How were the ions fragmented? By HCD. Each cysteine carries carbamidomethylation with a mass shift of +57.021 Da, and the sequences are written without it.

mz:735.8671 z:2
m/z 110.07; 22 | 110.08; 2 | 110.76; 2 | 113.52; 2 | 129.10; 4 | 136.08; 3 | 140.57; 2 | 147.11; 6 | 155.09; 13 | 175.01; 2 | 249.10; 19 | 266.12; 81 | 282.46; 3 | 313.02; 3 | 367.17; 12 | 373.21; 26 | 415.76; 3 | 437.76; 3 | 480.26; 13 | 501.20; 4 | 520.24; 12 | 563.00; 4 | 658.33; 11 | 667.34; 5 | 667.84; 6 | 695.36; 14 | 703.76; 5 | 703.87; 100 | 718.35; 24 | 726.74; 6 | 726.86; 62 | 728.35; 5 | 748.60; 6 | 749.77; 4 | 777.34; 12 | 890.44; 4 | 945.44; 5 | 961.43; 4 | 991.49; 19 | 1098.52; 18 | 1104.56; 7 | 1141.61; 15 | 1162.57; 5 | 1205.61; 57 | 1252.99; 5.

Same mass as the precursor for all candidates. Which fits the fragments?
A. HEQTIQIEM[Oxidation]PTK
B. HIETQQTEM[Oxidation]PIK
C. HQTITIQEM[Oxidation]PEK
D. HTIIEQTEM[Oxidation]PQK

Option: C; peptide: HQTITIQEM[Oxidation]PEK.

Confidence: firm, 99%
Peak assignments:
147.11 y1 +K
373.21 y3 +PE
520.24 y4 +M[Oxidation]
777.34 y6 +QE
890.44 y7 +I
991.49 y8 +T
1104.56 y9 +I
1205.61 y10 +T
667.34 y11++ +Q
266.12 b2 +HQ
367.17 b3 +T
480.26 b4 +I
1098.52 b9
129.10 y1-H2O
1141.61 y10-CH4SO
658.33 y11-H2O++
249.10 b2-NH3
703.87 p-CH4SO++
726.86 p-H2O++
110.07 H immonium
667.84 y11++ isotope